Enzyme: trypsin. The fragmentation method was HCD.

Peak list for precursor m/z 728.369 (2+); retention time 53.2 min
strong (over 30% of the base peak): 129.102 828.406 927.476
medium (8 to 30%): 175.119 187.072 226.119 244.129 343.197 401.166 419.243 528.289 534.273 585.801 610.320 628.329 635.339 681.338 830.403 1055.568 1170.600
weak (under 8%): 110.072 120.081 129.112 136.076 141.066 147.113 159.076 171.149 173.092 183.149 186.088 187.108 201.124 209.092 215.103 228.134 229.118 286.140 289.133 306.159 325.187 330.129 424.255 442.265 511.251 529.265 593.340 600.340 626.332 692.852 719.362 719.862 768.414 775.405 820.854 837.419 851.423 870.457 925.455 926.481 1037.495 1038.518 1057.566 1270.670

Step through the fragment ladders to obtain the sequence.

Converting the precursor at m/z 728.369 (2+) to neutral mass gives 1454.723 Da.

y ions: C-terminus first, starting mass water plus a proton (19.018):
y1 175.119: +156.101 = R
y2 306.159: +131.040 = M
y3 419.243: +113.084 = L/I
y4 534.273: +115.030 = D
y5 681.338: +147.065 = F
y6 828.406: +147.068 = F
y7 927.476: +99.070 = V
y8 1055.568: +128.092 = K
y9 1170.600: +115.032 = D
Mass difference, last y ion to MH+: 285.13 = perhaps E + R, or V + W (order unknown)

Here is the b series, read from the N-terminus and starting from a proton (1.007):
b? 187.072: +186.065 = perhaps W, or A + D, or E + G (order unknown)
b? 286.140: +99.068 = V
b? 401.166: +115.026 = D
b? 529.265: +128.099 = K
b? 628.329: +99.064 = V
b? 775.405: +147.076 = F
b? 1037.495: +262.090 = perhaps D + F, or M + M (order unknown)
Interval from the last b ion to the full peptide (MH+ less H2O): 400.23 = a gap (residues unknown)

From these steps alone: (186.065 Da)VDKVFFDLMR. L stands for leucine or isoleucine, which have the same mass.

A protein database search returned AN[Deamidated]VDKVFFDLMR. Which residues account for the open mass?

- AN[Deamidated]: calculated 186.064, observed 186.065
The whole peptide comes to 1454.723 Da, against 1454.723 measured.

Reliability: confident, 99%
Fragment annotation: 175.119 (y1+), 306.159 (y2+), 419.243 (y3+), 534.273 (y4+), 681.338 (y5+), 828.406 (y6+), 927.476 (y7+), 1055.568 (y8+), 528.289 (y8++), 1170.600 (y9+), 585.801 (y9++), 635.339 (y10++), 692.852 (y11++), 187.072 (b2+), 286.140 (b3+), 401.166 (b4+), 529.265 (b5+), 628.329 (b6+), 775.405 (b7+), 1037.495 (b9+), 289.133 (y2-NH3+), 626.332 (y10-H2O++), 511.251 (b5-H2O+), 610.320 (b6-H2O+), 159.076 (a2+), 600.340 (a6+), 719.362 (precursor-H2O++), 719.862 (precursor-NH3++), 187.108 (int(N[Deamidated]V-CO)), 201.124 (int(DL-CO)), 215.103 (int(N[Deamidated]V)), 229.118 (int(DL)), 244.129 (int(DK)), 330.129 (int(N[Deamidated]VD)), 343.197 (int(VDK)), 442.265 (int(VDKV)), 120.081 (imm(F)), 129.112 (imm(R))